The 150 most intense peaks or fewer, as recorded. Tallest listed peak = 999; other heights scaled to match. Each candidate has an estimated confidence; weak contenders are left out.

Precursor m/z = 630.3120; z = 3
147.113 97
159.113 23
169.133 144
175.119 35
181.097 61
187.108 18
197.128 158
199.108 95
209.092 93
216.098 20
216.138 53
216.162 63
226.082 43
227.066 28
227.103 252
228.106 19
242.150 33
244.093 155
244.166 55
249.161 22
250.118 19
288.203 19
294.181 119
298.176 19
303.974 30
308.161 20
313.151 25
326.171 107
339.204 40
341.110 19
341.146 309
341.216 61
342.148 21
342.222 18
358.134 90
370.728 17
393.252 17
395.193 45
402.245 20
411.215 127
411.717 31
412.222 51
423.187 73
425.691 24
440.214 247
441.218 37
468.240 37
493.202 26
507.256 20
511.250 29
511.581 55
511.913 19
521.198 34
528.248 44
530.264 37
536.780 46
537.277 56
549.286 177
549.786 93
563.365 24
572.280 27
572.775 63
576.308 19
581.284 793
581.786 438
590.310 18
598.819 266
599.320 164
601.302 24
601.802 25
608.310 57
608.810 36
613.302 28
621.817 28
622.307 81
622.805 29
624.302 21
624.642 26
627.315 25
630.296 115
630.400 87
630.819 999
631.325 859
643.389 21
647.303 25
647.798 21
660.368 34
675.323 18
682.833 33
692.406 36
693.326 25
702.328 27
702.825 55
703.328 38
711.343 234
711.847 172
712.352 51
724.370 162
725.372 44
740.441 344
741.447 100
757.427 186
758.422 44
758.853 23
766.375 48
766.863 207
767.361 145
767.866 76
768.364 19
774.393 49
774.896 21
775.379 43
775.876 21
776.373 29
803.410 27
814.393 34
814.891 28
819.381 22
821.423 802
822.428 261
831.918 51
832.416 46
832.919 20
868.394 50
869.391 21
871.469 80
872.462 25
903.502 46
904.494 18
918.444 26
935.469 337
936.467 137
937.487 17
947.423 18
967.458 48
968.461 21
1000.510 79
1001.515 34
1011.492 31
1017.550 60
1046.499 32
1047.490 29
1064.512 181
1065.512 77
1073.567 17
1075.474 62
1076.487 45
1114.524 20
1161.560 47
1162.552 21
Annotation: {"147.11": "y1 +K", "563.37": "y4 +FLR", "692.41": "y5 +E", "536.78": "y8++ +HNE", "601.30": "y9++ +E", "682.83": "y10++ +Y", "711.34": "y11++ +G", "775.38": "y12++ +Q", "831.92": "y13++ +I", "227.10": "b2 +EP", "468.24": "b4 +IQ", "702.83": "y11-NH3++", "766.86": "y12-NH3++", "209.09": "b2-H2O", "507.26": "b5-H2O", "199.11": "a2", "624.30": "parent-H2O+++", "624.64": "parent-NH3+++", "228.11": "b2 isotope", "537.28": "y8++ isotope", "601.80": "y9++ isotope", "703.33": "y11-NH3++ isotope", "711.85": "y11++ isotope", "712.35": "y11++ 2nd isotope", "767.36": "y12-NH3++ isotope", "767.87": "y12-NH3++ 2nd isotope", "768.36": "y12-NH3++ 3rd isotope", "775.88": "y12++ isotope", "776.37": "y12++ 2nd isotope", "832.42": "y13++ isotope", "832.92": "y13++ 2nd isotope"}
Call: EPIQGYEHNEEFLRK, 0.99
Chemical formula: C84H125N23O27; Calculated monoisotopic mass: 1887.9115 Da; Mass error: +1.4 ppm; Explained intensity: 16%; Source protein: Multifunctional methyltransferase subunit TRM112-like protein (TRMT112, Q2KIA2); Position in protein: 69-83; Protein's organism: Bos taurus; Order not fixed by the main ion series: E1-P2, H8-E10, F12-R14
Another precursor seems to contribute: VPENPPSM[Oxidation]VFK (2+, m/z 630.82): b2 197.13, y2 294.18, b3 326.17, y3 393.25, b4 440.21, y5 627.32, y6 724.37, y7 821.42, y8 935.47, b9 967.46, y9 1064.51, b10 1114.52, y10 1161.56

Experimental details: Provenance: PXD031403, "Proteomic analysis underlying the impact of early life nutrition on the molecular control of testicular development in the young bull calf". Source species: Bos taurus. Recorded for this sample: material: testes parenchyma. The peptides result from digestion with trypsin. The mass spectrometer used was Q Exactive, with HCD as the fragmentation method.